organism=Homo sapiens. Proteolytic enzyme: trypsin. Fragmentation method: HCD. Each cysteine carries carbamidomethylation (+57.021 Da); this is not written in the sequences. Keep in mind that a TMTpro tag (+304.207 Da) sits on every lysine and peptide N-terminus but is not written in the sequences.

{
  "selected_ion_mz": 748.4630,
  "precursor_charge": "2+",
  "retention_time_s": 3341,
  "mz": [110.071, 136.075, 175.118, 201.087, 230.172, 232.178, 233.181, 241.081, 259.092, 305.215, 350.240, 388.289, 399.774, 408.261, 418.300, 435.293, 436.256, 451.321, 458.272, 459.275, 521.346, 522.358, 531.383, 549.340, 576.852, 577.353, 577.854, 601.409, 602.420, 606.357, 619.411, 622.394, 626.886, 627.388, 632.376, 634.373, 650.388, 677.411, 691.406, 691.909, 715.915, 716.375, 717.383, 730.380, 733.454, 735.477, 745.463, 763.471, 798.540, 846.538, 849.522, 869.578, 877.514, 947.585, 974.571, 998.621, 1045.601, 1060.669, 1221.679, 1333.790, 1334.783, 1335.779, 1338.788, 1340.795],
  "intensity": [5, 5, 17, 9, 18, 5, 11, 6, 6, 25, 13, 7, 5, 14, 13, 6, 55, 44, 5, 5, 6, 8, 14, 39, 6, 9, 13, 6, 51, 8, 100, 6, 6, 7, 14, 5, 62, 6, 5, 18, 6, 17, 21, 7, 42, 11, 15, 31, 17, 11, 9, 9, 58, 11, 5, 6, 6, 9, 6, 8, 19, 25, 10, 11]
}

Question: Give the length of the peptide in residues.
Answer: 8 residues.

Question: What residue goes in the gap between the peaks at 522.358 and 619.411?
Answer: Peak-to-peak difference 97.053; matches proline (P), residue mass 97.053.

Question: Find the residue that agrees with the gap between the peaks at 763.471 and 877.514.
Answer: A residue mass of 114.043, that of asparagine (N), matches the observed gap of 114.043.

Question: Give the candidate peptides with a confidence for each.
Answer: MLTINPAK (high)

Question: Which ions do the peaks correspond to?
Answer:
* 305.22 = cleaved tag
* 408.26 = a1
* 436.26 = b1
* 451.32 = y1
* 521.35 = a2
* 522.36 = y2
* 549.34 = b2
* 619.41 = y3
* 622.39 = a3
* 632.38 = b3-H2O
* 650.39 = b3
* 733.45 = y4
* 735.48 = a4
* 745.46 = b4-H2O
* 763.47 = b4
* 846.54 = y5
* 849.52 = a5
* 877.51 = b5
* 947.59 = y6
* 974.57 = b6
* 1045.60 = b7
* 1060.67 = y7